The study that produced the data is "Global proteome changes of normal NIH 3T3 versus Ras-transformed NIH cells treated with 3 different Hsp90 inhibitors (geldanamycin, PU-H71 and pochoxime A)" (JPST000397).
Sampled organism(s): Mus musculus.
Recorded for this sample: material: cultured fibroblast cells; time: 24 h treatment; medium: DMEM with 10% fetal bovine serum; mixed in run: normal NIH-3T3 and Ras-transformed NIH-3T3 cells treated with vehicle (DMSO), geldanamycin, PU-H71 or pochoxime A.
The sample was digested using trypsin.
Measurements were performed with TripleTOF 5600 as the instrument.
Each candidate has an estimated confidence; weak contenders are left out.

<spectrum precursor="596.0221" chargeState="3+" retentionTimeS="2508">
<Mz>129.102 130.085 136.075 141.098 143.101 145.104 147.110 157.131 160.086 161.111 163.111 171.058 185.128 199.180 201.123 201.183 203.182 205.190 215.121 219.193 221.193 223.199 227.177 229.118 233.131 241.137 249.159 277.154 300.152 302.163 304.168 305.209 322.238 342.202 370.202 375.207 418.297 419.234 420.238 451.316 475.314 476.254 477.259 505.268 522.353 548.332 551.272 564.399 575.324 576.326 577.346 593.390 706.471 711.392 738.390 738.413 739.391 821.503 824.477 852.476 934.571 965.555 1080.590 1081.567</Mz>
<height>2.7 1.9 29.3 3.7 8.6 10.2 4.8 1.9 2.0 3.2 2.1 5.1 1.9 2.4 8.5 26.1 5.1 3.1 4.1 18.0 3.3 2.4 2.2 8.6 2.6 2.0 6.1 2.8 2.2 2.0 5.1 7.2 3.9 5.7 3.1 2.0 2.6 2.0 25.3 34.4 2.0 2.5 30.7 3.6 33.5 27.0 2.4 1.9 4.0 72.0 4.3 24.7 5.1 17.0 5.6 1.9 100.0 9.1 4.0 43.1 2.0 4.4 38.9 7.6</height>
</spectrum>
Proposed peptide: (+304.21)-DGVYILDLAAK(+304.21) [0.99]
PTMs: an iTRAQ 8-plex tag on the N-terminus and an iTRAQ 8-plex tag on K11
Formula: C68[13C]14H136N18[15N]2O23
Monoisotopic mass: 1785.0498 Da
Mass error: -3.0 ppm
Backbone bonds with an ion: 10 of 10
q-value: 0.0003
From protein: ATP-citrate synthase (Acly, Q91V92)
Species: Mus musculus
Order not shown by the fragments: none
Peak labels: 136.075 -> imm. Y; 157.131 -> LA-CO internal; 185.128 -> LA internal; 201.123 -> LD-CO internal; 229.118 -> LD internal; 249.159 -> YI-CO internal; 277.154 -> YI internal; 300.152 -> DLA internal; 305.209 -> whole tag; 342.202 -> ILD internal; 420.238 -> b_1; 451.316 -> y_1; 477.259 -> b_2; 522.353 -> y_2; 548.332 -> a_3; 576.326 -> b_3; 593.390 -> y_3; 706.471 -> y_4; 711.392 -> a_4; 739.391 -> b_4; 821.503 -> y_5; 824.477 -> a_5; 852.476 -> b_5; 934.571 -> y_6; 965.555 -> b_6; 1080.590 -> b_7